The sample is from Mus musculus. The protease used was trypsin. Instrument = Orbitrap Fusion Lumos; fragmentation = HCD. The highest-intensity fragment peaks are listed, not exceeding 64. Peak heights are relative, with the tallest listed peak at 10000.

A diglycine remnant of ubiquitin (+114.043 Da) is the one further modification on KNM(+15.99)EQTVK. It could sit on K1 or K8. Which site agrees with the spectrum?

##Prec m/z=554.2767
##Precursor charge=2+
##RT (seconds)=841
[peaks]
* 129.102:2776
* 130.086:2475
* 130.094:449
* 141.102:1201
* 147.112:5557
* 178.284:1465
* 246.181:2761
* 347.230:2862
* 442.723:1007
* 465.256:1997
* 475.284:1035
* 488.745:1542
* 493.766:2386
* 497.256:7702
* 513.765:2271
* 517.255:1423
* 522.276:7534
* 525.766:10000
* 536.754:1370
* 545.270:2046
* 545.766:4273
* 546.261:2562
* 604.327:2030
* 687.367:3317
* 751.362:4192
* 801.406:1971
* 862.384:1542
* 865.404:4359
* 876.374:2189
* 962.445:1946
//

The location is K1: K(+114.04)NM(+15.99)EQTVK. K1, not K8, is consistent with y(1) at 147.112, y(3) at 347.230 and y(6) at 751.362.

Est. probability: 0.99
Annotated peaks: y(1) at 147.112, y(2) at 246.181, y(3) at 347.230, y(4) at 475.284, y(5) at 604.327, y(6) at 751.362, y(7) at 865.404, y(1)-H2O at 129.102, y(1)-NH3 at 130.086, y(6)-CH4SO at 687.367, y(7)-CH4SO at 801.406, precursor-CH4SO^2 at 522.276, precursor-H2O^2 at 545.270, precursor-NH3^2 at 545.766